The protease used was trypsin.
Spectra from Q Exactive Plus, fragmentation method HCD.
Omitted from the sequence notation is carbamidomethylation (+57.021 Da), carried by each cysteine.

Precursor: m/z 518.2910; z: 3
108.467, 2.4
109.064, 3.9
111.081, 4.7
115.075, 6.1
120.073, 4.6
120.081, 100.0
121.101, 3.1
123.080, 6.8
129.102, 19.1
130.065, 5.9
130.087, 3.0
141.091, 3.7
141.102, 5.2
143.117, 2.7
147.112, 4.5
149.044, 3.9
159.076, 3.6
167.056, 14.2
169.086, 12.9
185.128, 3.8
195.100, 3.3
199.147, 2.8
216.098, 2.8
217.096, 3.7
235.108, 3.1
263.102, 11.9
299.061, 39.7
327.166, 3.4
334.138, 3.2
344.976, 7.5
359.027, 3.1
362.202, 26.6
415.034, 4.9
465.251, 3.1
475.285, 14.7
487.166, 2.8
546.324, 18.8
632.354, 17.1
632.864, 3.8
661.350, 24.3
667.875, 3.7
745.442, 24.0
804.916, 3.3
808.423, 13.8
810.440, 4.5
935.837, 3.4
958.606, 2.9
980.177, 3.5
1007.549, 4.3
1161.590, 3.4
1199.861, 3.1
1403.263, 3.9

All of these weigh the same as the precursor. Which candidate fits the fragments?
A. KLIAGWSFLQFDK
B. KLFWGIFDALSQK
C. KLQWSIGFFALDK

Result: B, KLFWGIFDALSQK. The b and y ions that match come to 1 for A, 8 for B and 1 for C.

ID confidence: near certain, 99%
Fragment annotation:
147.11: y1
362.20: y3
475.29: y4
546.32: y5
661.35: y6
808.42: y7
632.35: b5
745.44: b6
129.10: y1-H2O
130.09: y1-NH3
185.13: int. AL
216.10: int. SQ
235.11: int. FD-CO
263.10: int. FD
334.14: int. FDA
120.08: Imm-F